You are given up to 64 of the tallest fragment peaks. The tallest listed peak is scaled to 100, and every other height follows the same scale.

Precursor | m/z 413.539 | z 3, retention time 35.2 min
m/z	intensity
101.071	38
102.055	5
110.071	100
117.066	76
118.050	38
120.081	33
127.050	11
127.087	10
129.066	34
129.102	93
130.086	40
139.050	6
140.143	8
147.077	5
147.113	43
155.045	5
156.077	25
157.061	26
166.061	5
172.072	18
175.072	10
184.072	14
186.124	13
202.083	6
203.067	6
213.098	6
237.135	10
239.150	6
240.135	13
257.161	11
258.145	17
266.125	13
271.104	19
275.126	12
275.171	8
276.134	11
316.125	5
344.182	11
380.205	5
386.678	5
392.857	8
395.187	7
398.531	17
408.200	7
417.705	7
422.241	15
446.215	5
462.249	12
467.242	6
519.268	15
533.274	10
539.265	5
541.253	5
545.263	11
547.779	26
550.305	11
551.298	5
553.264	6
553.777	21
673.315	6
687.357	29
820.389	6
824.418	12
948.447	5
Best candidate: (cam)-SGNVHHQFQK [90%]
PTMs: carbamidomethylation on the N-terminus | Monoisotopic mass: 1237.5952 Da | Bond coverage: 9 of 9 | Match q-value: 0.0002 | Neutral mass: 1237.595 Da
Fragment ions:
mz,ion
147.113,y1 +K
275.171,y2 +Q
422.241,y3 +F
550.305,y4 +Q
687.357,y5 +H
344.182,y5^2
824.418,y6 +H
462.249,y7^2 +V
519.268,y8^2 +N
547.779,y9^2 +G
202.083,b2 +(cam)-SG
316.125,b3 +N
129.102,y1-18
130.086,y1-17
257.161,y2-18
258.145,y2-17
533.274,y4-17
539.265,y9-17^2
184.072,b2-18
117.066,a1
172.072,GN internal
237.135,VH internal
266.125,HQ internal
275.126,HH internal
276.134,QF internal
408.200,GNVH internal
541.253,HQFQ internal
101.071,immonium Q
110.071,immonium H
120.081,immonium F

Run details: Sample origin: Homo sapiens. Recorded for this sample: material: skin stratum corneum (tape strip); clinical group: actinic keratosis lesion. The digest was prepared with trypsin. For these measurements the instrument was Q Exactive and fragmentation was done by HCD.